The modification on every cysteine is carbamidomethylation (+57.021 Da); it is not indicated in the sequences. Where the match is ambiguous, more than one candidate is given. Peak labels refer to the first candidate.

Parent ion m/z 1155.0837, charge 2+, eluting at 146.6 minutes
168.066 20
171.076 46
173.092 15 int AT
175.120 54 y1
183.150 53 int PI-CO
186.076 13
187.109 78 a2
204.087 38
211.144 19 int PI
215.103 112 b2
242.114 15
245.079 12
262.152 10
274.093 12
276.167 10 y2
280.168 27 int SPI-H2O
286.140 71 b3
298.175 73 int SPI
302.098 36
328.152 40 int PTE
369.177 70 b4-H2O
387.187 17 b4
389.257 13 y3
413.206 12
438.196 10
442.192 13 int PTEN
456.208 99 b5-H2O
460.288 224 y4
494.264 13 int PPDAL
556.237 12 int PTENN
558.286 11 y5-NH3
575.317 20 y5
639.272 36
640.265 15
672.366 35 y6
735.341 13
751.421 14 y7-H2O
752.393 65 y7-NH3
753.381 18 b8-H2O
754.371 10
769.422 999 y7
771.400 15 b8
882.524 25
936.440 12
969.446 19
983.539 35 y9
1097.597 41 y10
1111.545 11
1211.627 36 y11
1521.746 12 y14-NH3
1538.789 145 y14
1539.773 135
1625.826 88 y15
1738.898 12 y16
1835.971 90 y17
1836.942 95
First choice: DVATSPISPTENNTIPPDALTR - 0.99
PTMs: none | Elemental formula: C98H161N27O37 | Theoretical neutral mass: 2308.1547 Da | Error: -0.8 ppm | Backbone bonds with an ion: 17 of 21 | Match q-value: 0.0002 | Protein: non-specific serine/threonine protein kinase (PAK1, A0ABI8AHK4) | Protein positions: 215-236 | Order not shown by the fragments: D1-V2, P9-E11, T14-I15

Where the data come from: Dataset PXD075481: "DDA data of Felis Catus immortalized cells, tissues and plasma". The origin of the sample is Felis catus. Recorded for this sample: material: brain tissue; health: healthy. Digestion enzyme: trypsin. Instrument: Q Exactive HF (fragmentation by HCD).